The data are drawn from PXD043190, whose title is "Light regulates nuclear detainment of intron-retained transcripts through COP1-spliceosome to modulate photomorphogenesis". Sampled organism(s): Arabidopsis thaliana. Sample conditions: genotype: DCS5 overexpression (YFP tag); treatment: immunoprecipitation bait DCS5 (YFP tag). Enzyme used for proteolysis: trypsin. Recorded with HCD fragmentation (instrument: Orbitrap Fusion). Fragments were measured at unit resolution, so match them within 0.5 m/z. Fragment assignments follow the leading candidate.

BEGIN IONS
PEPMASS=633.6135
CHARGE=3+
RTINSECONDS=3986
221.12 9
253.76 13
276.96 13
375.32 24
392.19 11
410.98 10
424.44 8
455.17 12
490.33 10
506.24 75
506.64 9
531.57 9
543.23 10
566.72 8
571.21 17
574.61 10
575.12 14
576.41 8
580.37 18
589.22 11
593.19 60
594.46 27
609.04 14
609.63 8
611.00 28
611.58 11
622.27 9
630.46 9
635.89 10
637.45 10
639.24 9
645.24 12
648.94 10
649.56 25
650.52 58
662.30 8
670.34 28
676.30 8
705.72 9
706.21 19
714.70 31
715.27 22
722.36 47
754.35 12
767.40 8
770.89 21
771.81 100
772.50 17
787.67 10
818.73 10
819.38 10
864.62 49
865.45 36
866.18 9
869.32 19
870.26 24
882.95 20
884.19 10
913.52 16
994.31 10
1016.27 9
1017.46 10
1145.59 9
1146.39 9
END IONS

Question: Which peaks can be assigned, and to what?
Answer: 506.24: y4, 253.76: y4^2, 593.19: y5 +S, 722.36: y6 +E, 869.32: y7 +F, 1145.59: y9 +EF, 637.45: y10^2 +K, 818.73: y13^2 +ESF, 589.22: b9^2, 506.64: b8-18^2, 754.35: y12^2 or b6, 1146.39: y9 isotope

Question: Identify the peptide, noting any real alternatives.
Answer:
1. DM[Oxidation]ESFKEFFESPSFR: near certain, 99%